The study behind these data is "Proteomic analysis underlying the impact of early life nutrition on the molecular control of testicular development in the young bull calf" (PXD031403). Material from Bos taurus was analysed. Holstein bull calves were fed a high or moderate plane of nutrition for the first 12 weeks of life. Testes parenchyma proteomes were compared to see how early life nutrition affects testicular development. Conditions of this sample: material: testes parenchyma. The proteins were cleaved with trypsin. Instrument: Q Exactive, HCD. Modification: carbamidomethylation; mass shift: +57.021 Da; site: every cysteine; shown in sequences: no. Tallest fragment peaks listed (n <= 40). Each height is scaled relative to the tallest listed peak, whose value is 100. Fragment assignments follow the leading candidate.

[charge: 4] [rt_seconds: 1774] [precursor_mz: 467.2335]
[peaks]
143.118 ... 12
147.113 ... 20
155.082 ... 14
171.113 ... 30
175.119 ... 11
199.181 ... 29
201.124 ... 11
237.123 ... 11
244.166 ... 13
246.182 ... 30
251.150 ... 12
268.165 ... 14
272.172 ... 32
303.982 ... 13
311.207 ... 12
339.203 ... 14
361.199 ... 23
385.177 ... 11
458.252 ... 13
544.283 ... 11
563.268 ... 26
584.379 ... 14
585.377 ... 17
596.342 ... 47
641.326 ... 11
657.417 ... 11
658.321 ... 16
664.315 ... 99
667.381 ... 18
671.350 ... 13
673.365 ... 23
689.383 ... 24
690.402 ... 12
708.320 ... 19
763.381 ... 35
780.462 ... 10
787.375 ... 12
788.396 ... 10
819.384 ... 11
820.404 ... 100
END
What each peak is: 175.119 is y1+ +R | 658.321 is y6+ | 787.375 is y7+ +E | 251.150 is b2+ +LH | 385.177 is y7-H2O++ | 563.268 is y10-H2O++ | 361.199 is b3-H2O+ | 820.404 is b8-H2O+
Candidate sequences: {"LHQISGSDQLESTAHSR": 0.90}
Modifications: none | Formula: C76H124N26O29 | Monoisotopic mass: 1864.9028 Da | Explained intensity: 24% | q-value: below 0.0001 | Taxon: Bos taurus | Stretches of unproven order: L1-H2, Q3-L10, S12-S16
Probably co-isolated: GPLAPSPAPK [z=2] - 147.113 is y1+ | 155.082 is b2+ | 244.166 is y2+ | 268.165 is b3+ | 339.203 is b4+ | 596.342 is y6+ | 667.381 is y7+ | 780.462 is y8+